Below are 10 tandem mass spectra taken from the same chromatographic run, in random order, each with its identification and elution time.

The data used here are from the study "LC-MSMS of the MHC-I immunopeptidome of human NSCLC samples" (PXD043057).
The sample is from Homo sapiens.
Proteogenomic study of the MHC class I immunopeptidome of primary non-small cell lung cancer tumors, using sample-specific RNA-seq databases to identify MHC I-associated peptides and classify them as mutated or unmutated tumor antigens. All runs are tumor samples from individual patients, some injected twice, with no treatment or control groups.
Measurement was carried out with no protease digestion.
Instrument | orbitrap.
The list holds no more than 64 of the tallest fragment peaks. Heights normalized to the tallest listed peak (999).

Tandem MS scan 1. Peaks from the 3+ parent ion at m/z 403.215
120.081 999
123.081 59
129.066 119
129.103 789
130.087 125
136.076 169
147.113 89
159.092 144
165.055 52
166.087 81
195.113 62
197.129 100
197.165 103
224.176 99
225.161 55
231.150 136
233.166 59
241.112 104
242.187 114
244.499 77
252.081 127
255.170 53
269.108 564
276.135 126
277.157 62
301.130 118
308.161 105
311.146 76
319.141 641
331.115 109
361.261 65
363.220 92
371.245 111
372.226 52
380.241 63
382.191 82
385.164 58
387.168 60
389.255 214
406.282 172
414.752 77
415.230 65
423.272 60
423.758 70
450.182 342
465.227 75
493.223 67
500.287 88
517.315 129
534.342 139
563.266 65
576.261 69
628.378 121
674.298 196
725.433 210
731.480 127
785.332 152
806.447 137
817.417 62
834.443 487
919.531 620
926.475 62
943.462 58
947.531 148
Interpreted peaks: {"y2 +HY": 319.14, "y3 +M": 450.18, "y4 +I": 563.27, "b2 +KL": 242.19, "b3 +F": 389.26, "b4 +Q": 517.32, "y2-H2O": 301.13, "y5-NH3": 674.30, "b2-H2O": 224.18, "b2-NH3": 225.16, "b3-H2O": 371.25, "b3-NH3": 372.23, "b4-NH3": 500.29, "a3": 361.26, "internal-IMH": 382.19, "F immonium": 120.08, "Y immonium": 136.08}
Candidates, best first:
1. KLFQQIMHY	0.99
Recorded at 87.6 min

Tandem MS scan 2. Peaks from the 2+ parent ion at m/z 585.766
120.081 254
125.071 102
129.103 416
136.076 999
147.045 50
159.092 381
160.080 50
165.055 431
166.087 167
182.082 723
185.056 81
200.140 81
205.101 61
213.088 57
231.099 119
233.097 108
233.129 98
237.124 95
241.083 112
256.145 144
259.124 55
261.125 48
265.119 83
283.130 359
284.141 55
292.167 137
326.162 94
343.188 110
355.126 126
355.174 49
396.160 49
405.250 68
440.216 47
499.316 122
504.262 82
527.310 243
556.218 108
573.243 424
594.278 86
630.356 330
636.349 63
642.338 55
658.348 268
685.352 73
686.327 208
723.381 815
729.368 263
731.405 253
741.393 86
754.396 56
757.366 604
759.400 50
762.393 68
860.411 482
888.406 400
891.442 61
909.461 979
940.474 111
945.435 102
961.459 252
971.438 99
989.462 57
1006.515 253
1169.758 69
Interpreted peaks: {"y1 +Y": 182.08, "y2 +T": 283.13, "y6": 754.40, "y7 +W": 940.47, "b4": 573.24, "b5 +I": 686.33, "b6 +A": 757.37, "b7 +M": 888.41, "b8 +T": 989.46, "y2-H2O": 265.12, "y3-H2O": 396.16, "b4-NH3": 556.22, "b8-H2O": 971.44, "a6": 729.37, "a7": 860.41, "a8": 961.46, "internal-WRIA": 527.31, "Y immonium": 136.08, "W immonium": 159.09}
Candidates, best first:
1. DDWRIAMTY	0.99
Recorded at 97.5 min

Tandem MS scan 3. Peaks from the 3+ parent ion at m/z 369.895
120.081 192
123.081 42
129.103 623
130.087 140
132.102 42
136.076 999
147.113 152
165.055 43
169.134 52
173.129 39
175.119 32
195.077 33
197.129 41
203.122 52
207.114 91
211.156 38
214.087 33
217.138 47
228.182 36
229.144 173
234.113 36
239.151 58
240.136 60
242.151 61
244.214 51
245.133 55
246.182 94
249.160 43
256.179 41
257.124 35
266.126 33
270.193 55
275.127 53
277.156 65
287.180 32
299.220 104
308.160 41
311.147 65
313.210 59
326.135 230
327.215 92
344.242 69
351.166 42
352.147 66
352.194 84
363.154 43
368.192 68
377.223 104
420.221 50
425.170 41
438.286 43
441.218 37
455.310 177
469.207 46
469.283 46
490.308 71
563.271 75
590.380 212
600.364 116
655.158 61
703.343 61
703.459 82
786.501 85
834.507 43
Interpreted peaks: {"y1 +K": 147.11, "y2 +V": 246.18, "y3 +M": 377.22, "y4 +L": 490.31, "b2 +RV": 256.18, "b3 +A": 327.22, "b4 +K": 455.31, "y1-H2O": 129.10, "y1-NH3": 130.09, "b2-NH3": 239.15, "b4-NH3": 438.29, "b5-H2O": 600.36, "a2": 228.18, "a3": 299.22, "Y immonium": 136.08}
Candidates, best first:
1. RVAKYLMVK	0.99
Recorded at 46.0 min

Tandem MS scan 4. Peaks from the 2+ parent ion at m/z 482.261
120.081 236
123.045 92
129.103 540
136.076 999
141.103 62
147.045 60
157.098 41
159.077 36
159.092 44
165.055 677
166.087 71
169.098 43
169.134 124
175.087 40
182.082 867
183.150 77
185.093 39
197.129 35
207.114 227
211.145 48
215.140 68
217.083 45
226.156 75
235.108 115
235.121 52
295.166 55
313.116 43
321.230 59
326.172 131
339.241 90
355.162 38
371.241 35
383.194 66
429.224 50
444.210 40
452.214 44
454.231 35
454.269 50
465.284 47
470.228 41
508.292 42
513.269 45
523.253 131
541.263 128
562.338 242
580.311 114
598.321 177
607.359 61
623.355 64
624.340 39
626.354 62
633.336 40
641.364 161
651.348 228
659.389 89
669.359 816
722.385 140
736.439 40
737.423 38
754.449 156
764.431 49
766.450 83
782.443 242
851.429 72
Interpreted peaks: {"y1 +Y": 182.08, "y2 +L": 295.17, "b2 +KP": 226.16, "b3 +L": 339.24, "b4 +D": 454.27, "b6 +GS": 598.32, "b7 +A": 669.36, "b8 +L": 782.44, "b3-H2O": 321.23, "b6-H2O": 580.31, "b7-H2O": 651.35, "b8-H2O": 764.43, "a7": 641.36, "a8": 754.45, "internal-SA": 159.08, "internal-PL-CO": 183.15, "internal-PL": 211.15, "internal-PLD": 326.17, "internal-PLDG": 383.19, "internal-PLDGS": 470.23, "internal-PLDGSA": 541.26, "Y immonium": 136.08}
Candidates, best first:
1. KPLDGSALY	0.99
Recorded at 60.9 min

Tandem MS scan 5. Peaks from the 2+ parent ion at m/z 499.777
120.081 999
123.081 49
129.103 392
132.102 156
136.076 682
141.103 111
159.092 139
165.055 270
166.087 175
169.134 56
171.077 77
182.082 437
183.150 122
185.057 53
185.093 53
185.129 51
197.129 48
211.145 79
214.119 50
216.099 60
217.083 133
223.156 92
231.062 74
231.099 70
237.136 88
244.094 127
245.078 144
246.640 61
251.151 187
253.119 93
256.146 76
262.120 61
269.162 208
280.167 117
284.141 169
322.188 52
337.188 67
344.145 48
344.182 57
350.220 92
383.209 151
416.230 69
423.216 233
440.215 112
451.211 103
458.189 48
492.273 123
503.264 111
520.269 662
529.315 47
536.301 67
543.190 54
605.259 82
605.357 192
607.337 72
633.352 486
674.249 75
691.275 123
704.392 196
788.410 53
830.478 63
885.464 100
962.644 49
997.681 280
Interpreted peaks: {"y1 +Y": 182.08, "y2 +A": 253.12, "y4 +HL": 503.26, "y6 +WV": 788.41, "y7 +P": 885.46, "b2 +LP": 211.15, "b5 +WVH": 633.35, "a2": 183.15, "a5": 605.36, "internal-HLA": 322.19, "internal-VHL": 350.22, "internal-PWV": 383.21, "internal-WVH": 423.22, "internal-PWVH": 520.27, "internal-WVHL": 536.30, "internal-PWVHLA": 704.39, "Y immonium": 136.08, "W immonium": 159.09}
Candidates, best first:
1. LPWVHLAY	0.99
Recorded at 112.7 min

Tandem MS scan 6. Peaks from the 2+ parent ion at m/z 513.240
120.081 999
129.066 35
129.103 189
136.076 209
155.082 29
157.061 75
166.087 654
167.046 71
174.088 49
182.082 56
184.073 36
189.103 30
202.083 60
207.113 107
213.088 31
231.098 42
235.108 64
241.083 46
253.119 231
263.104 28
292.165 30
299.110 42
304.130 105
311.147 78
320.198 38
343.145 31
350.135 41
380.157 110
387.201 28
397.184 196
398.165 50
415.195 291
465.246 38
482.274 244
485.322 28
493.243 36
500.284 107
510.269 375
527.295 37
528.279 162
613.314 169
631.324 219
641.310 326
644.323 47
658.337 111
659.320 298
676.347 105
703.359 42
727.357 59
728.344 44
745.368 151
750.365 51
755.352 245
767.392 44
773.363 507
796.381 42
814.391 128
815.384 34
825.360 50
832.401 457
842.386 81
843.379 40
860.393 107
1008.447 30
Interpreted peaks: {"y1 +F": 166.09, "y2 +S": 253.12, "y6": 767.39, "b3 +EER": 415.20, "b4 +I": 528.28, "b5 +M": 659.32, "b6 +N": 773.36, "b7 +S": 860.39, "y2-H2O": 235.11, "y3-NH3": 350.14, "y6-NH3": 750.37, "b2-H2O": 241.08, "b3-H2O": 397.18, "b3-NH3": 398.17, "b4-H2O": 510.27, "b5-H2O": 641.31, "b6-H2O": 755.35, "b7-H2O": 842.39, "a2": 231.10, "a3": 387.20, "a4": 500.28, "a5": 631.32, "a6": 745.37, "a7": 832.40, "internal-NS-CO": 174.09, "internal-NS-H2O": 184.07, "internal-NS": 202.08, "F immonium": 120.08}
Candidates, best first:
1. EERIMNSF	0.99
Recorded at 71.8 min

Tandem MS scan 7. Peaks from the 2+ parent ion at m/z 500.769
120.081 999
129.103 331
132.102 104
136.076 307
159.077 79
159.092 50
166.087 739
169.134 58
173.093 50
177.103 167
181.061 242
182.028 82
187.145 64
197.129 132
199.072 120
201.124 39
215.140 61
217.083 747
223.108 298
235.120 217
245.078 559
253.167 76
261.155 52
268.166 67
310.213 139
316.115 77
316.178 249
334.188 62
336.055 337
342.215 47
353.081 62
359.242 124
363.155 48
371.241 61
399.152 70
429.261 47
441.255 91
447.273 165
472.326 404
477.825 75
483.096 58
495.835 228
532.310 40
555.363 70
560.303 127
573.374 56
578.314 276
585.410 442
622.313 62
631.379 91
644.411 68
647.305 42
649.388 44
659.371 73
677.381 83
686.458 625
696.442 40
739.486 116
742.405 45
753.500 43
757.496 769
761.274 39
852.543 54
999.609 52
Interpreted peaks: {"y1 +F": 166.09, "y2 +G": 223.11, "b2 +HP": 235.12, "b3 +V": 334.19, "b4 +L": 447.27, "b5 +M": 578.31, "b6 +V": 677.38, "b3-H2O": 316.18, "b4-H2O": 429.26, "b5-H2O": 560.30, "b6-H2O": 659.37, "a6": 649.39, "internal-PVL": 310.21, "internal-PVLM": 441.26, "F immonium": 120.08}
Candidates, best first:
1. HPVLMVTGF	0.99
Recorded at 102.9 min

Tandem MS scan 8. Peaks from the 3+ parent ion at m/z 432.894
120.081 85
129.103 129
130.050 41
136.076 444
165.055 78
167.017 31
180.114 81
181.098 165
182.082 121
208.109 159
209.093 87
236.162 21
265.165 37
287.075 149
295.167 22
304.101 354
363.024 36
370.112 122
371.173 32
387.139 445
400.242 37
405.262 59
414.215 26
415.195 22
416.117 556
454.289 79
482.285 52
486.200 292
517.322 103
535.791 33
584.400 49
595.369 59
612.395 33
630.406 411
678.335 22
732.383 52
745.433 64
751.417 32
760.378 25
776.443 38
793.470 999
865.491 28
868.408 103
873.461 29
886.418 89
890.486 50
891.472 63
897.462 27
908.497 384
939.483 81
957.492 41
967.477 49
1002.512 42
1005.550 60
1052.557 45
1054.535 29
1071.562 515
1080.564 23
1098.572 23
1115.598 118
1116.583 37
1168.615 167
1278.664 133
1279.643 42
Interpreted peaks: {"y1 +Y": 182.08, "y2 +L": 295.17, "y6": 793.47, "y7 +D": 908.50, "y8 +Y": 1071.56, "y9 +P": 1168.62, "b8": 1002.51, "b9 +L": 1115.60, "y6-NH3": 776.44, "y7-H2O": 890.49, "y7-NH3": 891.47, "y8-NH3": 1054.54, "b2-H2O": 208.11, "b2-NH3": 209.09, "b3-H2O": 371.17, "b4-H2O": 486.20, "b7-NH3": 886.42, "b9-NH3": 1098.57, "internal-SRR": 400.24, "Y immonium": 136.08}
Candidates, best first:
1. QPYDSRRVLY	0.99
Recorded at 54.0 min

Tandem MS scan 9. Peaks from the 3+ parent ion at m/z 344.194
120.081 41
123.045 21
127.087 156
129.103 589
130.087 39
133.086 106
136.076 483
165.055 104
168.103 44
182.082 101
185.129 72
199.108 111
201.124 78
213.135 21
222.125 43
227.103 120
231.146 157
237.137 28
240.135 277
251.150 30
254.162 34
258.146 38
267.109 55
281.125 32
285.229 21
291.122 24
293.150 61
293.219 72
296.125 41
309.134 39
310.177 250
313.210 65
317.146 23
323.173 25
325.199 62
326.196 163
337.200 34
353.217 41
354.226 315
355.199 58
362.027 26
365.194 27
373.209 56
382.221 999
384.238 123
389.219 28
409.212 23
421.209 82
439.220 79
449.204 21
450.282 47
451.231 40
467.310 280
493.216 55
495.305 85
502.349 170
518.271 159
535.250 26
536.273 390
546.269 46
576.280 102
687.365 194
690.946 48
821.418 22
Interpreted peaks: {"y1 +Y": 182.08, "y2 +K": 310.18, "y3 +E": 439.22, "y4 +P": 536.27, "b2 +RP": 254.16, "b3 +A": 325.20, "b4 +G": 382.22, "b5 +L": 495.31, "y2-NH3": 293.15, "y3-H2O": 421.21, "b2-NH3": 237.14, "b4-NH3": 365.19, "a4": 354.23, "a5": 467.31, "internal-PEK": 355.20, "Y immonium": 136.08}
Candidates, best first:
1. RPAGLPEKY	0.99
Recorded at 41.3 min

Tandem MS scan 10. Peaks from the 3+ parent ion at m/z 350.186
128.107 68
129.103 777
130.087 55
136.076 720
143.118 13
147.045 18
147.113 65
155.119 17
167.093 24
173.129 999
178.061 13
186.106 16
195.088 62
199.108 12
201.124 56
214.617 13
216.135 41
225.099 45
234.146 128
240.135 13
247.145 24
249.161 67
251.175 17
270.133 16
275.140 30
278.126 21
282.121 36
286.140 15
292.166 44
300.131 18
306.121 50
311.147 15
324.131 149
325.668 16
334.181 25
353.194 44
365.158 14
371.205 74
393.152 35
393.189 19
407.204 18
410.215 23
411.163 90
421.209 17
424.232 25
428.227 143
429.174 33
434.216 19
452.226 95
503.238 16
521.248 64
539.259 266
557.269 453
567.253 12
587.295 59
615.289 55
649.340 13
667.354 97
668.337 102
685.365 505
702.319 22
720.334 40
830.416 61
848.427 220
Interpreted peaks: {"y1 +K": 147.11, "y2 +S": 234.15, "y3 +H": 371.21, "y3²⁺": 186.11, "y4 +G": 428.23, "y4²⁺": 214.62, "y5 +E": 557.27, "y6 +K": 685.37, "y7 +Y": 848.43, "b2 +SL": 201.12, "y1-H2O": 129.10, "y1-NH3": 130.09, "y2-H2O": 216.14, "y3-H2O": 353.19, "y4-H2O": 410.22, "y5-H2O": 539.26, "y5-H2O²⁺": 270.13, "y6-H2O": 667.35, "y6-NH3": 668.34, "y6-H2O²⁺": 334.18, "y7-H2O": 830.42, "a2": 173.13, "internal-GH-CO": 167.09, "internal-GH": 195.09, "internal-HS": 225.10, "internal-GHS": 282.12, "internal-YK": 292.17, "internal-EGH-H2O": 306.12, "internal-EGH": 324.13, "internal-EGHS": 411.16, "internal-YKE": 421.21, "internal-KEGH": 452.23, "Y immonium": 136.08}
Candidates, best first:
1. SLYKEGHSK	0.99
Recorded at 14.8 min